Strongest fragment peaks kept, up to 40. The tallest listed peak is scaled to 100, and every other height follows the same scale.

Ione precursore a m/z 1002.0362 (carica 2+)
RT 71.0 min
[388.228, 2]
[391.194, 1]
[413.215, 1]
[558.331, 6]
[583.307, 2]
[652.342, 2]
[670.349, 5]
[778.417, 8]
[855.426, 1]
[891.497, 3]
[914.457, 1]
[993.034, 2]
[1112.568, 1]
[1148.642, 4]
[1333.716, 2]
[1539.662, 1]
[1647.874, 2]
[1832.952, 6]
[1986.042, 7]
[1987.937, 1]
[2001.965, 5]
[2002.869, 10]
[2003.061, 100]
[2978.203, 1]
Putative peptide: GIGQGSGIGQGSIIGYGIGGVR
How sure: 0.90
Modifications: none; Monoisotopic mass: 2002.0596 Da; Precursor mass error: -0.9 ppm; Backbone bonds with an ion: 9 of 21; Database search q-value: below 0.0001; Observed mass: 2002.058 Da
Ions assigned: 388.228 y4, 391.194 internal IGYG, 413.215 b5, 558.331 y6, 652.342 b8-H2O, 670.349 b8, 778.417 y8, 855.426 b10, 891.497 y9, 993.034 prec-H2O 2+, 1112.568 b13, 1148.642 y12, 1333.716 y14, 1647.874 y18, 1832.952 y20, 2003.061 prec

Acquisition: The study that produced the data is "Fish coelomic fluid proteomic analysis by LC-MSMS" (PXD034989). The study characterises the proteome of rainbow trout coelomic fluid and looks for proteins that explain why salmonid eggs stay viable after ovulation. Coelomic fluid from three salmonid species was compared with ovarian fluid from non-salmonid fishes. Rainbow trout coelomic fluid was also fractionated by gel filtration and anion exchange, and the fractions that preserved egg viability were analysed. Digested with trypsin. Instrument: timsTOF Pro.